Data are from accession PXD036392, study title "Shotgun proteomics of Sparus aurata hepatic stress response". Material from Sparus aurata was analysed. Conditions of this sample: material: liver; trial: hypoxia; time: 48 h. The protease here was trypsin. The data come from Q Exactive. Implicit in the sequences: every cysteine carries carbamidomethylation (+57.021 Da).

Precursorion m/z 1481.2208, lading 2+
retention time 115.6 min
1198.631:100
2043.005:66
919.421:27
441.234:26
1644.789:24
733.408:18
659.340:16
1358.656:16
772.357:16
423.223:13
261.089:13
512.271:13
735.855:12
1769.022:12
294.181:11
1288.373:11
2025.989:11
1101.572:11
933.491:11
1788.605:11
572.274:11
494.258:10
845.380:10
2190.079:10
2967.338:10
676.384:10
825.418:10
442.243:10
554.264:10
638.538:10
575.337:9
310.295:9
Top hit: MEPTIEAFPTTVSAQCPPAAEGTSLVEK
ID confidence: 90%
Theoretical neutral mass: 2960.4147 Da
Explained intensity: 75%
Backbone bonds with an ion: 12 of 27
Species: Sparus aurata
Neutral mass: 2960.427 Da
Assignments: [(575.34, "y5"), (676.38, "y6"), (733.41, "y7"), (933.49, "y9"), (1101.57, "y11"), (1198.63, "y12"), (1358.66, "y13"), (1644.79, "y16"), (2043.01, "y20"), (2190.08, "y21"), (261.09, "b2"), (572.27, "b5"), (772.36, "b7"), (919.42, "b8"), (2025.99, "y20-17"), (554.26, "b5-18"), (441.23, "int(EPTI)"), (512.27, "int(PTIEA)"), (659.34, "int(PTIEAF)")]